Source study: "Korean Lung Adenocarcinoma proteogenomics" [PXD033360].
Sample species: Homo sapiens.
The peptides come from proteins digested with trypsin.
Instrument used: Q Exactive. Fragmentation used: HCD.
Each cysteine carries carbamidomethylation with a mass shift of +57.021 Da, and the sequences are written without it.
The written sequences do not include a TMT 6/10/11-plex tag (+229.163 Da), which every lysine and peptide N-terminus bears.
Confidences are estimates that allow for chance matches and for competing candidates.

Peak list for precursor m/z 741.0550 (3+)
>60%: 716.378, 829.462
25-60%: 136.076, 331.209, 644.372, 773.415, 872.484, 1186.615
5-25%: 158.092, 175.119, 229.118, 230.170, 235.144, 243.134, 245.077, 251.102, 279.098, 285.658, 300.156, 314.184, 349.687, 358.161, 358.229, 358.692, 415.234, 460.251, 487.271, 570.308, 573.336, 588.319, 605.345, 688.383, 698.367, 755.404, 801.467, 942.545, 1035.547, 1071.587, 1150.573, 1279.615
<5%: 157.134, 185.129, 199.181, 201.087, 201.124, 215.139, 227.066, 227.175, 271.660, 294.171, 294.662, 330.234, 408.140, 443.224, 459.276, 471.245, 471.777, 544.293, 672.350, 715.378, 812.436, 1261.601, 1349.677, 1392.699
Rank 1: QETQLLEDYVEAIEGVR
P(correct): 99%
PTMs: only the fixed ones; Molecular formula: C94[13C]4H158N23[15N]O34; Calculated monoisotopic mass: 2220.1477 Da; Backbone bonds with an ion: 15 of 16
Matched peaks: 136.076 = immonium Y; 157.134 = AI-CO internal; 158.092 = y1-NH3; 175.119 = y1; 185.129 = AI internal; 199.181 = LL-CO internal; 201.087 = EA internal; 201.124 = VE-CO internal; 215.139 = LE-CO internal; 227.066 = ED-H2O internal; 227.175 = LL internal; 229.118 = VE internal; 230.170 = whole tag; 243.134 = LE internal; 245.077 = ED internal; 251.102 = DY-CO internal; 279.098 = DY internal; 300.156 = VEA internal; 314.184 = y3-NH3; 330.234 = a1; 331.209 = y3; 358.161 = LED internal; 358.229 = b1; 408.140 = EDY internal; 443.224 = y4-NH3; 459.276 = a2; 460.251 = y4; 471.245 = LLED internal; 487.271 = b2; 570.308 = b3-H2O; 573.336 = y5; 588.319 = b3; 644.372 = y6; 688.383 = a4; 698.367 = b4-H2O; 716.378 = b4; 755.404 = y7-H2O; 773.415 = y7; 801.467 = a5; 812.436 = b5-NH3; 829.462 = b5; 872.484 = y8; 942.545 = b6; 1035.547 = y9; 1071.587 = b7; 1150.573 = y10; 1186.615 = b8; 1261.601 = y11-H2O; 1279.615 = y11; 1349.677 = b9; 1392.699 = y12